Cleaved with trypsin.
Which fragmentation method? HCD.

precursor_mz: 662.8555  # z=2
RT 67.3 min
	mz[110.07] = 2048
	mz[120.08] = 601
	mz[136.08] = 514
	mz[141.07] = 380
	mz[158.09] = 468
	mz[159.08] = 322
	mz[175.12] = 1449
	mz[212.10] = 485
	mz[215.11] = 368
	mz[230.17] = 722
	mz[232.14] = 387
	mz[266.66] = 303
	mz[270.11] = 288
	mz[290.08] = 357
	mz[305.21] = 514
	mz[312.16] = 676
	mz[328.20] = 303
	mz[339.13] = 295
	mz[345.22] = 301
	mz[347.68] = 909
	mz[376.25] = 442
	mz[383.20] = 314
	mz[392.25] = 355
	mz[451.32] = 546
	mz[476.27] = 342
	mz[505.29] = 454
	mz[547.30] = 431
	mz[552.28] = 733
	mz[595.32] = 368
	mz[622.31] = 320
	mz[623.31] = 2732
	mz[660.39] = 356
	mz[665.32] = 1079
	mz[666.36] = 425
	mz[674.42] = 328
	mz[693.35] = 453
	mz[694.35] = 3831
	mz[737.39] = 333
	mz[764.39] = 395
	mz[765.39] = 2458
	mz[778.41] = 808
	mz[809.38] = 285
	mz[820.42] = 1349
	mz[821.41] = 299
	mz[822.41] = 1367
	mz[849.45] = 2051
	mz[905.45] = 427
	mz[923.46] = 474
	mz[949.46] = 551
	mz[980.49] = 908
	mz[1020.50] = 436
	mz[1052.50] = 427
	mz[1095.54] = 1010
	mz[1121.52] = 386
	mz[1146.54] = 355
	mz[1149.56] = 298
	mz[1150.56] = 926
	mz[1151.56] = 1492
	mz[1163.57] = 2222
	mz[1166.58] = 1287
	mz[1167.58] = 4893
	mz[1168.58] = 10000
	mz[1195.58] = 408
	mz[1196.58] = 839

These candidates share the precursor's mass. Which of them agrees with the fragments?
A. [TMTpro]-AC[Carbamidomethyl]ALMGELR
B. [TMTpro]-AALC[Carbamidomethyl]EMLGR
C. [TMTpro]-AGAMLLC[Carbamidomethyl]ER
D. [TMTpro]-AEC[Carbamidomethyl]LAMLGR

D, which is [TMTpro]-AEC[Carbamidomethyl]LAMLGR. Totals of matched b and y ions: 3 for A, 8 for B, 4 for C and 14 for D.

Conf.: very strong
Peaks accounted for: 175.12 = y1 | 232.14 = y2 | 345.22 = y3 | 476.27 = y4 | 547.30 = y5 | 660.39 = y6 | 820.42 = y7 | 949.46 = y8 | 376.25 = b1 | 505.29 = b2 | 665.32 = b3 | 778.41 = b4 | 849.45 = b5 | 980.49 = b6 | 158.09 = y1-NH3 | 215.11 = y2-NH3 | 328.20 = y3-NH3 | 305.21 = intact tag